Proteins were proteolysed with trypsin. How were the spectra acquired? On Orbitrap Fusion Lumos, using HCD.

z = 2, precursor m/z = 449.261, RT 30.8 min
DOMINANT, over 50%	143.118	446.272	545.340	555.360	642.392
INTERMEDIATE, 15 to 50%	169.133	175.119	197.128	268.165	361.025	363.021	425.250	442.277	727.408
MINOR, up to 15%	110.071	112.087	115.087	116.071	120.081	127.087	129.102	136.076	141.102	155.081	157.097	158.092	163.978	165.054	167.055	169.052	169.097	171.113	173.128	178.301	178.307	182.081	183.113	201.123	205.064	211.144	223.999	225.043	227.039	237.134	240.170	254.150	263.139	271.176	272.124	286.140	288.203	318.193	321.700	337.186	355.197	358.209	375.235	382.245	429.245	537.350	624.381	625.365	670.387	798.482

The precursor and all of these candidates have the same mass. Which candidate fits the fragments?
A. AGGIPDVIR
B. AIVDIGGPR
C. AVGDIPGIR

Answer: C

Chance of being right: 0.99
What each peak is: 143.118: a2 | 555.360: y5 | 175.119: y1 | 727.408: y7 | 442.277: y4 | 425.250: y4-17 | 268.165: int IPG | 171.113: b2 | 158.092: y1-17 | 271.176: y2-17 | 288.203: y2 | 272.124: int VGD | 112.087: imm R-17 | 670.387: y6 | 286.140: int GDI